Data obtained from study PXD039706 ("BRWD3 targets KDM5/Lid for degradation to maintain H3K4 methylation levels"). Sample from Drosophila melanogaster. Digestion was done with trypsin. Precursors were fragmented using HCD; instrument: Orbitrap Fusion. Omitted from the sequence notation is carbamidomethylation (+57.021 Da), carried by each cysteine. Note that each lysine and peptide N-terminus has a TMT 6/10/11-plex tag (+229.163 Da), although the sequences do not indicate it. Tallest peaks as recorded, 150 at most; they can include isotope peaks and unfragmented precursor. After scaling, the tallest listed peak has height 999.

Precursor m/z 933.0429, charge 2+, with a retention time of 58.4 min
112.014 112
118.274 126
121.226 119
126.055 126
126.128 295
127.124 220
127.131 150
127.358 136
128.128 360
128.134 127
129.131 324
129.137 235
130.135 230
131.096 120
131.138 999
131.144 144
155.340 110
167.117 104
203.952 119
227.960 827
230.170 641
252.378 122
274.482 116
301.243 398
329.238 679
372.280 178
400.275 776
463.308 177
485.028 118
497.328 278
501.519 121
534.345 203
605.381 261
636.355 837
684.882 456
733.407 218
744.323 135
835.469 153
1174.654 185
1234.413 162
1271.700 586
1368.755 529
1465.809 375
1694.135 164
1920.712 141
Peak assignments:
463.308 → y2 +SK
534.345 → y3 +A
605.381 → y4 +A
835.469 → y6 +TE
1174.654 → y9 +PLE
1271.700 → y10 +P
636.355 → y10++
1368.755 → y11 +P
684.882 → y11++
1465.809 → y12 +P
733.407 → y12++
329.238 → b1 +V
400.275 → b2 +A
497.328 → b3 +P
301.243 → a1
372.280 → a2
230.170 → cleaved tag
126.128 → reporter ion
127.124 → reporter ion
127.131 → reporter ion
128.128 → reporter ion
128.134 → reporter ion
129.131 → reporter ion
129.137 → reporter ion
130.135 → reporter ion
131.138 → reporter ion
131.144 → reporter ion
Plausible peptides:
- VAPPPPLETEAASK: 0.99
Modifications: only the fixed ones
Chemical formula: C79[13C]8H143N17[15N]2O25
Organism: Drosophila melanogaster